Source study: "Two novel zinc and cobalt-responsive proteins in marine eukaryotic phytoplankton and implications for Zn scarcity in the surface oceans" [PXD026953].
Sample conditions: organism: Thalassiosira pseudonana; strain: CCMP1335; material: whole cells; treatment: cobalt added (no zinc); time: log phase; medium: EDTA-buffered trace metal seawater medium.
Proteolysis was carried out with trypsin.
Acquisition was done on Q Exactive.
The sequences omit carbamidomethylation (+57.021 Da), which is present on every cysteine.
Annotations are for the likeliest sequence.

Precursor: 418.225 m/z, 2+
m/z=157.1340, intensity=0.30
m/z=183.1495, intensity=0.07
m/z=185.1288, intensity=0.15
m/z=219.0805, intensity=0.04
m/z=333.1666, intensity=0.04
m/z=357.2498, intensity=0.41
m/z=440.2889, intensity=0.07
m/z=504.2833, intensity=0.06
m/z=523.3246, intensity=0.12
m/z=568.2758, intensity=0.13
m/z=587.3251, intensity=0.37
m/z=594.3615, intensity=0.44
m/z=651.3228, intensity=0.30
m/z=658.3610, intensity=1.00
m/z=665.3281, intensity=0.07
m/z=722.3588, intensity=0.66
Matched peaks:
- y3, 357.25
- y4, 504.28
- y5, 651.32
- y6, 722.36
- b2, 185.13
- y4-CH4SO, 440.29
- y5-CH4SO, 587.33
- y6-CH4SO, 658.36
- a2, 157.13
- internal-AM[+15.9949], 219.08
Peptide call: IAM[+15.9949]M[+15.9949]PIK [secure]
Matched intensity: 79%; Cleavages seen: 4 of 6; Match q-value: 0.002; Neutral mass: 834.435 Da; Order not shown by the fragments: P5-K7